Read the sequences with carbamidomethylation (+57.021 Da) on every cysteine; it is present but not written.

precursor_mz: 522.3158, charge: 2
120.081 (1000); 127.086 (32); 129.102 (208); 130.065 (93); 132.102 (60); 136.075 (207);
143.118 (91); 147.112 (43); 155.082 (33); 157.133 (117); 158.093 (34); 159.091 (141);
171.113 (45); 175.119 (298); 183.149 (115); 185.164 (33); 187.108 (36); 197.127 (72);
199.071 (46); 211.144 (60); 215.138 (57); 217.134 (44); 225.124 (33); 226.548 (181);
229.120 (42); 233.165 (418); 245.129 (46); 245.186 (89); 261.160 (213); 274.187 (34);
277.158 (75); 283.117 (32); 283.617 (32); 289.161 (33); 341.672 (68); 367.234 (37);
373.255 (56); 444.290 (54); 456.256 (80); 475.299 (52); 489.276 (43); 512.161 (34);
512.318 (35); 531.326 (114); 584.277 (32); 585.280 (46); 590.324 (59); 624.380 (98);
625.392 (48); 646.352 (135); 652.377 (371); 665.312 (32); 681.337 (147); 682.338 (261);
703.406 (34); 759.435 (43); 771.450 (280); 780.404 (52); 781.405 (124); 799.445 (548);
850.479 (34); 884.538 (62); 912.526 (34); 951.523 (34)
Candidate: RGELPVFIL (fairly high, 95%)
Modified residues: none | Precursor mass error: -0.4 ppm | Matched intensity: 38% | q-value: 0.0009 | Protein match: ABC-type dipeptide transport system, periplasmic component (Ferpe_0761, H9UBI5) | Protein positions: 490-498 | Species: Fervidobacterium pennivorans | Measured neutral mass: 1042.617 Da
Assignments: imm(F) = 120.081, y1 = 132.102, y2 = 245.186, b5²⁺ = 277.158, b4 = 456.256, a6 = 624.380, b6 = 652.377, a7 = 771.450, b7 = 799.445, a8 = 884.538, b8 = 912.526

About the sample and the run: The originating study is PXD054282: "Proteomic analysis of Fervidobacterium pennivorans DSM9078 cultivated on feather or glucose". Origin (species): Fervidobacterium pennivorans DSM 9078. Experimental condition: strain: DSM 9078; genome: CP003260. The protein sample was treated with trypsin for digestion. The mass spectrometer was Orbitrap Exploris 480.